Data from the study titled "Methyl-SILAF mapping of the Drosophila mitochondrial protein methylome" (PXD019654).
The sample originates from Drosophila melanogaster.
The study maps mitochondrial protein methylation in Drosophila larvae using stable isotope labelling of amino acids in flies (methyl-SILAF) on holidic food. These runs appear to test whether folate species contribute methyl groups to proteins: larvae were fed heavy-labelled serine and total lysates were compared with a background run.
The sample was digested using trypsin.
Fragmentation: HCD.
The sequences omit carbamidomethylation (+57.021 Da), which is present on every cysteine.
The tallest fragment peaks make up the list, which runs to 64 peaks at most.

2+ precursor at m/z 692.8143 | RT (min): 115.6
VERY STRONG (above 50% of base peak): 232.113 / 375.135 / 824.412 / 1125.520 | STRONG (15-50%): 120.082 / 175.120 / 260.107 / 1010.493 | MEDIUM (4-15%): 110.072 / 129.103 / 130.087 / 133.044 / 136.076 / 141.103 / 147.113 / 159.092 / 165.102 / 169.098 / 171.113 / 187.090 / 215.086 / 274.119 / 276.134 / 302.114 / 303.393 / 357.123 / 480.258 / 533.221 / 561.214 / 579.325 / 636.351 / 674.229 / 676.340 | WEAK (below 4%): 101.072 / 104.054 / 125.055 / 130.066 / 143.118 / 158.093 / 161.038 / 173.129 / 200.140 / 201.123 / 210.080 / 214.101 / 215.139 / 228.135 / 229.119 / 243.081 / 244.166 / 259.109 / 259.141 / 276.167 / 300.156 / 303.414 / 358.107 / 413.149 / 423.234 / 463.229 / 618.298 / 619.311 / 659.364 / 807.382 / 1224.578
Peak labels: y1 175.120 | y2 276.167 | y3 423.234 | y4 480.258 | y5 579.325 | y6 636.351 | y8 824.412 | y9 1010.493 | y10 1125.520 | y11 1224.578 | b2 260.107 | b3 375.135 | b4 561.214 | y1-NH3 158.093 | y2-NH3 259.141 | y4-NH3 463.229 | y7-NH3 676.340 | y8-NH3 807.382 | b3-H2O 357.123 | a1 133.044 | a2 232.113 | a4 533.221 | int(DW-CO) 274.119 | int(DW) 302.114 | imm(M) 104.054 | imm(F) 120.082 | imm(W) 159.092
Leading candidate: CVDWMGGVGFTR
Confidence in the match: 99%
Not ruled out: none close
Modified residues: only the fixed ones
Molecular formula: C60H89N17O17S2
Calculated mass: 1383.6064 Da
Precursor error: +5.5 ppm
Bonds covered: 10 of 11
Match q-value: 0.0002
Observed mass: 1383.614 Da
Order not shown by the fragments: M5-G6